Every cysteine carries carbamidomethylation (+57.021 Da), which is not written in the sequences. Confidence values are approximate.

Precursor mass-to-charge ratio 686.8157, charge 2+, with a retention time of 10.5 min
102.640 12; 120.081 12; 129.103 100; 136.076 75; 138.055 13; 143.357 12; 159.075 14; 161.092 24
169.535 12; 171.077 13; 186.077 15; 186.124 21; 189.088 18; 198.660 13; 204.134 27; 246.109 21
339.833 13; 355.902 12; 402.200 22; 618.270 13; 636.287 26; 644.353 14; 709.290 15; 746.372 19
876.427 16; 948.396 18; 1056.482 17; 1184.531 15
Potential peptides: {"TSGAYEKTDTDGK": "fairly confident"}
Modified residues: none
Chemical formula: C56H89N15O25
Precursor mass error: +1.1 ppm
Intensity explained: 68%
Cleavages seen: 5 of 12
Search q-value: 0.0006
Protein match: Protein AMBP (AMBP, P02760)
Location: 94-106
Cleavage: one end was not made by the enzyme
Residues the ladder does not order: T1-S2, Y5-K7, T8-D11, G12-K13
Peak assignments:
102.640 12 unknown; 120.081 12 unknown; 129.103 100 y1-H2O+; 136.076 75 immonium Y; 138.055 13 unknown; 143.357 12 unknown; 159.075 14 unknown; 161.092 24 a2+
169.535 12 unknown; 171.077 13 b2-H2O+; 186.077 15 unknown; 186.124 21 y2-H2O+; 189.088 18 b2+; 198.660 13 unknown; 204.134 27 y2+; 246.109 21 b3+
339.833 13 unknown; 355.902 12 unknown; 402.200 22 y4-H2O+; 618.270 13 y6-H2O+; 636.287 26 y6+; 644.353 14 unknown; 709.290 15 unknown; 746.372 19 y7-H2O+
876.427 16 unknown; 948.396 18 unknown; 1056.482 17 y9+; 1184.531 15 y11+

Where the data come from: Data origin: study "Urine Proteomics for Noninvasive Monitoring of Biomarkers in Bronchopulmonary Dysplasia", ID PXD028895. The origin of the sample is Homo sapiens. Experimental condition: material: urine; time: within 72 hours of birth; extract: MStern Blotting tryptic digest. The digesting enzyme was trypsin. Data were collected with HCD fragmentation on Q Exactive.